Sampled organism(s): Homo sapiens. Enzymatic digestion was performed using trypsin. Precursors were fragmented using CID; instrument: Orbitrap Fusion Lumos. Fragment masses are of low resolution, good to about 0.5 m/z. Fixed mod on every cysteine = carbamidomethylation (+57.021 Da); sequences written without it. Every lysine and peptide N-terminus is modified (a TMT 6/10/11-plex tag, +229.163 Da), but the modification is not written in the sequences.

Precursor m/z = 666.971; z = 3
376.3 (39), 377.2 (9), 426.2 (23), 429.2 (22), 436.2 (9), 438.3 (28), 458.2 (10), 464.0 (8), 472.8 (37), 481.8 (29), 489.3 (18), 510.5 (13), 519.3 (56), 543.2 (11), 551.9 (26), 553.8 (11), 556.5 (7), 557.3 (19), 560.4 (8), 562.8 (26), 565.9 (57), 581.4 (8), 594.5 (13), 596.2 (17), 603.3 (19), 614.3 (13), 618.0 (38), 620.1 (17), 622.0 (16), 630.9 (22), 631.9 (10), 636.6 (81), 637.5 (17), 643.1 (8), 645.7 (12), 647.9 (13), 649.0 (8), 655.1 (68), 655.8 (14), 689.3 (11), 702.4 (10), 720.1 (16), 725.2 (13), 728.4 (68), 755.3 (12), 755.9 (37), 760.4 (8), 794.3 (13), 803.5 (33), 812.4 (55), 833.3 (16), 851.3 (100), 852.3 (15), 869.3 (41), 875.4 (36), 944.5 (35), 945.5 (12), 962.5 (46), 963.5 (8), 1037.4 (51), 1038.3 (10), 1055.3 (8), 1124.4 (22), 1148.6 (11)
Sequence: LDVGNFSWGS(-18.01)ECCTR
Estimated confidence: low
Alternative assignments: LDVGNFS(-18.01)WGSECCTR, very low
Too few site-determining ions to place the modification firmly.
Assignments for the leading candidate:
- 436.2: y3
- 596.2: y4
- 725.2: y5
- 794.3: y6
- 851.3: y7
- 426.2: y7(2+)
- 1037.4: y8
- 519.3: y8(2+)
- 1124.4: y9
- 562.8: y9(2+)
- 636.6: y10(2+)
- 458.2: b2
- 557.3: b3
- 614.3: b4
- 728.4: b5
- 875.4: b6
- 962.5: b7
- 481.8: b7(2+)
- 1148.6: b8
- 603.3: b9(2+)
- 702.4: b11(2+)
- 944.5: b7-18
- 472.8: b7-18(2+)
- 565.9: b8-18(2+)
- 594.5: b9-18(2+)
- 852.3: y7 isotope
- 945.5: b7-18 isotope
- 963.5: b7 isotope
- 1038.3: y8 isotope